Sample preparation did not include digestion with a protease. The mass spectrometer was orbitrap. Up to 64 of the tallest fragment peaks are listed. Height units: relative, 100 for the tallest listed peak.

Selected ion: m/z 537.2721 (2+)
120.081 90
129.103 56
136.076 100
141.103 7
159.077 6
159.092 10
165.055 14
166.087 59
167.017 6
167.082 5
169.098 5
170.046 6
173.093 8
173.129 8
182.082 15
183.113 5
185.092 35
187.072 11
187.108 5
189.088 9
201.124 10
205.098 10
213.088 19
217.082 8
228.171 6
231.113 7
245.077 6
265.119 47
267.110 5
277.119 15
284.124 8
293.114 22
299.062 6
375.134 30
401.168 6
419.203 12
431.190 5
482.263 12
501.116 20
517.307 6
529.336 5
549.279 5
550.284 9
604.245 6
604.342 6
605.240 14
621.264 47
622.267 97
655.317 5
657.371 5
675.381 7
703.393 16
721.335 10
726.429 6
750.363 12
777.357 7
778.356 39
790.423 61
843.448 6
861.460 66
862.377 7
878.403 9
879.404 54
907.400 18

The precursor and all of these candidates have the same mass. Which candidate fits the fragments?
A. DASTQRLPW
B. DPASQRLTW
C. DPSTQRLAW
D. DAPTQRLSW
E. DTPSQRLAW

Option: B; peptide: DPASQRLTW.

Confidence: 99%
Labelled peaks: 861.460 -> y7, 790.423 -> y6, 185.092 -> a2, 213.088 -> b2, 703.393 -> y5, 205.098 -> y1, 159.092 -> imm. W, 284.124 -> b3, 843.448 -> y7-H2O, 655.317 -> b6